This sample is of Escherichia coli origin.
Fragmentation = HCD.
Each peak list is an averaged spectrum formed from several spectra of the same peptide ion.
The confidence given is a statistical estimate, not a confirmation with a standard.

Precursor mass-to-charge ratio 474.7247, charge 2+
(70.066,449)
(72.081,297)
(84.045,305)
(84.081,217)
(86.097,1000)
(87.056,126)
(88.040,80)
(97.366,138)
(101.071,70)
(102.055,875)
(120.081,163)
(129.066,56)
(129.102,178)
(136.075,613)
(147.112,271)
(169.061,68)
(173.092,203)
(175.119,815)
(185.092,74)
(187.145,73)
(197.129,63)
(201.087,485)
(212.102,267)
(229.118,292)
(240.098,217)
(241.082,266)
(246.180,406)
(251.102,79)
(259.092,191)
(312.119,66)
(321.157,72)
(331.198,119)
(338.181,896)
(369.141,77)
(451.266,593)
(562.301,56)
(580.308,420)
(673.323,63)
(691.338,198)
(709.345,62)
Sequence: Q[-17.0265]GAEEIYR
Reliability: 0.99
Other candidates: n/a
PTMs: cyclisation to pyroglutamate on Q1
Molecular formula: C41H61N11O15
Monoisotopic mass: 947.4349 Da
Source protein: Methyl-accepting chemotaxis protein III (trg, P05704)
Order not fixed by the main ion series: Q1-G2
Matched peaks:
- 175.12: y1
- 338.18: y2
- 451.27: y3
- 580.31: y4
- 709.35: y5
- 169.06: b2
- 240.10: b3
- 369.14: b4
- 321.16: y2-NH3
- 562.30: y4-H2O
- 691.34: y5-H2O
- 84.05: a1
- 212.10: a3
- 101.07: internal GA-CO
- 129.07: internal GA
- 173.09: internal AE-CO
- 201.09: internal AE
- 241.08: internal EE-H2O
- 259.09: internal EE
- 86.10: imm(L/I)
- 102.06: imm(E)
- 136.08: imm(Y)